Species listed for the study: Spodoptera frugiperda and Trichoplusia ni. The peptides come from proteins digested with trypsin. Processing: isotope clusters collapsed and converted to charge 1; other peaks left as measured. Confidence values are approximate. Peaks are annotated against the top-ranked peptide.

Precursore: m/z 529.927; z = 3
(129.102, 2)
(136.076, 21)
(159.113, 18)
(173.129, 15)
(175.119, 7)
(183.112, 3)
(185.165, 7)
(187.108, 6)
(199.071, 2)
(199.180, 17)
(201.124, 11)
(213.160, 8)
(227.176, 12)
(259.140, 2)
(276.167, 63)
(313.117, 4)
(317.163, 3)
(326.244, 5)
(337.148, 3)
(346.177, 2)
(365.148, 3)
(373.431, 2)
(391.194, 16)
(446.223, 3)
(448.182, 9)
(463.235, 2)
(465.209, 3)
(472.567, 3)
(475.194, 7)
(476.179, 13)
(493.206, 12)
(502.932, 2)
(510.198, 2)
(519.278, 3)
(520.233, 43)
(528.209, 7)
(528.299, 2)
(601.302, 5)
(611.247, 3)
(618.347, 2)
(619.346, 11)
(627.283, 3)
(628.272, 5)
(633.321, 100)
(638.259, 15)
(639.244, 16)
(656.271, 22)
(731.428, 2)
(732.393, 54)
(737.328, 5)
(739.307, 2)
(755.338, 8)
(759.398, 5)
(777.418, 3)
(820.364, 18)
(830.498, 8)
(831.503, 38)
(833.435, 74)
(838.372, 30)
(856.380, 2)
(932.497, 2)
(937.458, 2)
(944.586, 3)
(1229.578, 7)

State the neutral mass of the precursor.
Multiplying (m/z − 1.00728) by 3 gives a neutral mass of 1586.759 Da.

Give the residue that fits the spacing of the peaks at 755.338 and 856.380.
The gap amounts to 101.042; the matching residue is threonine (T) at residue mass 101.048.

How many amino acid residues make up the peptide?
A total of 14 residues.

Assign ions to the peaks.
y1 (175.119); y2 (276.167); y3 (391.194); y4 (520.233); y5 (633.321); y5(2+) (317.163); y6 (732.393); y7 (833.435); y8 (932.497); b5 (493.206); b6 (656.271); b7 (755.338); b8 (856.380); y2-NH3 (259.140); b2-NH3 (199.071); b4-NH3 (313.117); b5-H2O (475.194); b5-NH3 (476.179); b6-H2O (638.259); b6-NH3 (639.244); b7-H2O (737.328); b8-H2O (838.372); b9-H2O (937.458); a5 (465.209); a6 (628.272); internal-VT-CO (173.129); internal-VT-H2O (183.112); internal-VI-CO (185.165); internal-VT (201.124); internal-VI (213.160); internal-SGGY (365.148); immonium Y (136.076)

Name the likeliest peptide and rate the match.
QSGGYYVTVIEDTR
Confidence: 0.99

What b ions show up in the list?
b5, b6, b7 and b8.

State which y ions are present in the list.
y1, y2, y3, y4, y5, y6, y7 and y8.

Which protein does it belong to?
Glucosamine 6-phosphate N-acetyltransferase (SFRICE_004521, A0A2H1W7I6, Spodoptera frugiperda), residues 90 to 103 (other genes whose proteins hold it: 2).